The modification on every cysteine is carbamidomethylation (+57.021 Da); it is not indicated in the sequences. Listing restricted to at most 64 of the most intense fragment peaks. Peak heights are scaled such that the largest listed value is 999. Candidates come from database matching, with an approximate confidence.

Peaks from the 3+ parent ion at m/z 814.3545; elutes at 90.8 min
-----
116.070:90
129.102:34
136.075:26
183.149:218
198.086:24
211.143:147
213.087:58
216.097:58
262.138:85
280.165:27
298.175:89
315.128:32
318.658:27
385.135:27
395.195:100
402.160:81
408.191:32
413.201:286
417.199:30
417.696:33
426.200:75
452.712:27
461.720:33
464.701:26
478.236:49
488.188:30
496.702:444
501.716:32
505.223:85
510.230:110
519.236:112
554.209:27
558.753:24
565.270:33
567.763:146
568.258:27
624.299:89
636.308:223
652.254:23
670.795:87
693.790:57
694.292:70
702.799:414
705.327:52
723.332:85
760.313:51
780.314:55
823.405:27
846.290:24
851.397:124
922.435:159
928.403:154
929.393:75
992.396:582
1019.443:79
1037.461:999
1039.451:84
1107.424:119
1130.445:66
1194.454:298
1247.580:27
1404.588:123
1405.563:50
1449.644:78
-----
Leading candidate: SRSFSASQADPLSDPDQM(+15.99)NEDK
Estimated confidence: 99%
Modified residues: oxidation on M18
Elemental formula: C98H153N29O42S
Theoretical neutral mass: 2440.0449 Da
Bonds covered: 15 of 21
Species: Homo sapiens
Observed mass: 2440.042 Da
Residues the ladder does not order: S1-F4, P15-D16, N19-E20, D21-K22
Peak identities:
ion	m/z
y1-H2O	129.102
internal PL-CO	183.149
internal SQ-H2O	198.086
internal PL	211.143
internal DP	213.087
internal SQ	216.097
y2	262.138
internal PLS-H2O	280.165
internal PLS	298.175
internal QAD	315.128
b6 2+	318.658
internal SQAD	402.160
internal DPLS	413.201
b8-H2O 2+	417.199
b8 2+	426.200
b9-H2O 2+	452.712
b9 2+	461.720
y8-CH4SO 2+	464.701
b4	478.236
y8-NH3 2+	488.188
y8 2+	496.702
y4	505.223
b10-H2O 2+	510.230
b10 2+	519.236
y9 2+	554.209
b11-H2O 2+	558.753
b5	565.270
b11 2+	567.763
b12 2+	624.299
b6	636.308
y5	652.254
y12-CH4SO 2+	670.795
y12-H2O 2+	693.790
y12-NH3 2+	694.292
y12 2+	702.799
b7-H2O	705.327
b7	723.332
y13 2+	760.313
y6	780.314
a8	823.405
b8	851.397
b9	922.435
y8-CH4SO	928.403
y8	992.396
b10-H2O	1019.443
b10	1037.461
y9	1107.424
y10	1194.454
y12	1404.588
b14	1449.644

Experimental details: Derived from Homo sapiens. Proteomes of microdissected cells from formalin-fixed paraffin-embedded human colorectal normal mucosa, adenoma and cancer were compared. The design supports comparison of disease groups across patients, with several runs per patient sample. Recorded for this sample: material: colorectal tissue, microdissected cells (FFPE); clinical group: normal mucosa. The protease here was trypsin. For these spectra the fragmentation method was HCD.